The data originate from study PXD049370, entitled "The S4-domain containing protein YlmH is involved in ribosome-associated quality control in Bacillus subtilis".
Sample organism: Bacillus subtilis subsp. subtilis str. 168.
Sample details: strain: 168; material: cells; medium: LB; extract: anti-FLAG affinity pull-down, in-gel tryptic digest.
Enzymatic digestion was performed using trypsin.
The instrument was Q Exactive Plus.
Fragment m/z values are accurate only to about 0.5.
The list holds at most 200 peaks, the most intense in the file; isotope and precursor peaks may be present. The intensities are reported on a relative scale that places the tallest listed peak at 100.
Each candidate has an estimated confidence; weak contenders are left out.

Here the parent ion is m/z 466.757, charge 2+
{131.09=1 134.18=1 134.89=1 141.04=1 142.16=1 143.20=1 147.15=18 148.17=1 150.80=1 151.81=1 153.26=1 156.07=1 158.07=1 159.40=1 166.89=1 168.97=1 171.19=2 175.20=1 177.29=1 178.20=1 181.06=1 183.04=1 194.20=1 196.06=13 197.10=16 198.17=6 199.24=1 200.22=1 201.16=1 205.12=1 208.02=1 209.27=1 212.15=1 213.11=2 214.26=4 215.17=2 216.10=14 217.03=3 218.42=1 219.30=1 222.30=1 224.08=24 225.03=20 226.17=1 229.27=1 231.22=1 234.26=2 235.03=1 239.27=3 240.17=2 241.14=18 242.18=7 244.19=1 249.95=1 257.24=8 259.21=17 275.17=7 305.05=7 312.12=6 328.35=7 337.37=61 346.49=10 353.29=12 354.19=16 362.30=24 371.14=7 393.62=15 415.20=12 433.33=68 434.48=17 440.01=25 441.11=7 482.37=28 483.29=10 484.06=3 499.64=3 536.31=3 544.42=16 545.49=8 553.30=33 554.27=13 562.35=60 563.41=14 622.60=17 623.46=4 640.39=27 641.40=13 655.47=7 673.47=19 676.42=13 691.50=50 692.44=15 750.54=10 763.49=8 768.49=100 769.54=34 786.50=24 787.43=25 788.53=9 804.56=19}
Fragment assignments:
- y1 +K, 147.15
- y2 +K, 275.17
- y3 +S, 362.30
- y4 +A, 433.33
- y5 +E, 562.35
- y6 +E, 691.50
- y6^2, 346.49
- y7 +L, 804.56
- b2 +QL, 242.18
- b3 +E, 371.14
- y2-18, 257.24
- y6-18^2, 337.37
- y7-17, 787.43
- b3-18, 353.29
- b3-17, 354.19
- b4-18, 482.37
- b5-18, 553.30
- b6-18, 640.39
- b7-18, 768.49
- a2, 214.26
- b7 or y7-18, 786.50
- y4 iso1, 434.48
- y5 iso1, 563.41
- b6-18 iso1, 641.40
- y6 iso1, 692.44
- b7-18 iso1, 769.54
- y7-17 iso1, 788.53
Ranking:
#1 QLEEASKK (prob. 0.99)
Monoisotopic mass: 931.4975 Da
Cleavages seen: 7 of 7
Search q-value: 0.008
From protein: Cell cycle protein GpsB (gpsB, P0CI74)
Neutral mass: 931.499 Da
Order not shown by the fragments: none